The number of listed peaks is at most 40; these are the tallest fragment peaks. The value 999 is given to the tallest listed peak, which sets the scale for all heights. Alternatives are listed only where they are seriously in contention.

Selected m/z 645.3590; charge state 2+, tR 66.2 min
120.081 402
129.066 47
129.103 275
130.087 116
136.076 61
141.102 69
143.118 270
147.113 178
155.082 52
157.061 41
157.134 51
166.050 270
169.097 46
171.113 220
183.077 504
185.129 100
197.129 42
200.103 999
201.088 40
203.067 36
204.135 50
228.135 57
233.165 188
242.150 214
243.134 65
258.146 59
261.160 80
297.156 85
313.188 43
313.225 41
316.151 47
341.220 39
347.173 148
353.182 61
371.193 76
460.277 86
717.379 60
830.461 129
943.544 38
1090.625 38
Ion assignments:
147.11 y1 +K
460.28 y4 +LAE
717.38 y6 +EQ
830.46 y7 +L
943.54 y8 +I
1090.63 y9 +F
200.10 b2 +AQ
347.17 b3 +F
129.10 y1-H2O
130.09 y1-NH3
258.15 y2-H2O
183.08 b2-NH3
157.13 LA-CO internal
185.13 LA internal
201.09 AE internal
233.17 FI-CO internal
242.15 QL internal
243.13 LE internal
261.16 FI internal
313.19 QLA internal
353.18 LEQ-H2O internal
371.19 LEQ internal
120.08 Imm-F
Sequences that fit:
#1 AQFILEQLAEK [0.99]
PTMs: none
Calculated monoisotopic mass: 1288.7027 Da
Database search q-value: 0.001

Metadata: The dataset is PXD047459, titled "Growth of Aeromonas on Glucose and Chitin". Species listed for the study: Aeromonas bestiarum and Aeromonas rivuli. Digestion protease: trypsin. The instrument in this experiment was Q Exactive HF; ions were fragmented by HCD.